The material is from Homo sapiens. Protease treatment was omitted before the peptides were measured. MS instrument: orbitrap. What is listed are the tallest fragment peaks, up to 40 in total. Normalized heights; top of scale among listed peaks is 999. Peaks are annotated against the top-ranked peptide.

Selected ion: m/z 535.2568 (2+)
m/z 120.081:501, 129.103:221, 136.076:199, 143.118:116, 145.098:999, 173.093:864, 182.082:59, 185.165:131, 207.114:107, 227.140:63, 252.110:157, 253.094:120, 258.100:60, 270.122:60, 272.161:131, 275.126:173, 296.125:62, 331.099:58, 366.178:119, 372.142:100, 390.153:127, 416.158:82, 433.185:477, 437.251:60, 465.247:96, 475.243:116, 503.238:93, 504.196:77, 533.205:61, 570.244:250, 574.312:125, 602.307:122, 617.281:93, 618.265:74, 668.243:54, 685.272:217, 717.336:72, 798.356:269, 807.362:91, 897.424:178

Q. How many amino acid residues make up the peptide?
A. 9 residues.

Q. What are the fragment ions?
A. 136.076 imm. Y; 145.098 a2; 173.093 b2; 182.082 y1; 252.110 internal HN; 253.094 internal DH; 272.161 b3; 275.126 internal HH; 296.125 y2; 366.178 internal IDH; 390.153 internal DHH; 416.158 y3-NH3; 433.185 y3; 465.247 internal VIDH; 503.238 internal IDHH; 504.196 internal DHHN; 570.244 y4; 668.243 y5-NH3; 685.272 y5; 798.356 y6; 897.424 y7

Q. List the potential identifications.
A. {"TAVIDHHNY": "99%"}

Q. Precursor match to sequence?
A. The deviation from the calculated m/z of 535.2567 is +0.2 ppm.

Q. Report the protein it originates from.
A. Dolichyl-diphosphooligosaccharide--protein glycosyltransferase 48 kDa subunit (DDOST, P39656), residues 154 to 162.

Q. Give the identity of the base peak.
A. m/z 145.098 corresponds to a2, i.e. the first 2 residues (TA), charge 1+, minus CO.

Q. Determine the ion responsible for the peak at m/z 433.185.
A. Ion y3 is the peak at m/z 433.185: the last 3 residues (HNY), charge 1+.